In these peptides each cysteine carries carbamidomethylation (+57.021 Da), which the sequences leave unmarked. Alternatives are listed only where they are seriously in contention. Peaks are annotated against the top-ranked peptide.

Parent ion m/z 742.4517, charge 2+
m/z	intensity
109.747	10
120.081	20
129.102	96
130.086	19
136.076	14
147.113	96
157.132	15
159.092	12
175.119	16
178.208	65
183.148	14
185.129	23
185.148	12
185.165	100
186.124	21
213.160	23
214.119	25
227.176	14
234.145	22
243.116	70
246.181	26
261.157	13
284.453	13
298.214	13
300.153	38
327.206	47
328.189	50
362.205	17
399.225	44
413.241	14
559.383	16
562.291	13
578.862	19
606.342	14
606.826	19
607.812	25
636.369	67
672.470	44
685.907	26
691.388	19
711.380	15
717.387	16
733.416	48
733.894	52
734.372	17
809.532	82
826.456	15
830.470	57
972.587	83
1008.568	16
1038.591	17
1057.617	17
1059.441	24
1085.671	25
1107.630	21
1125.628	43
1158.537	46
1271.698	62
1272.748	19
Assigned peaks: y1-H2O (129.102) | y1-NH3 (130.086) | Imm-Y (136.076) | y1 (147.113) | internal AL-CO (157.132) | internal AL (185.129) | a2 (185.165) | b2 (213.160) | internal LL (227.176) | y2 (246.181) | internal DAL (300.153) | b3 (328.189) | b4 (399.225) | y5 (559.383) | y10^2 (578.862) | y11^2 (636.369) | y6 (672.470) | y12^2 (685.907) | y7 (809.532) | y8 (972.587) | b9 (1038.591) | y9 (1085.671) | b10-H2O (1107.630) | b10 (1125.628)
Sequences that fit:
1. LVDALYHLLSIVK (secure)
Formula: C71H118N16O18
Matched intensity: 53%
Bond coverage: 12 of 12
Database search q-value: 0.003
Measured neutral mass: 1482.889 Da
Cleavage: one end was not made by the enzyme
Order not shown by the fragments: none

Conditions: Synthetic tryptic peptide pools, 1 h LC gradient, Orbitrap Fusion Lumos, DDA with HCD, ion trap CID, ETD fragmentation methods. The sample: run type: standard; material: synthetic tryptic peptide pool. MS/MS fragmentation: HCD. The peptides are synthetic standards.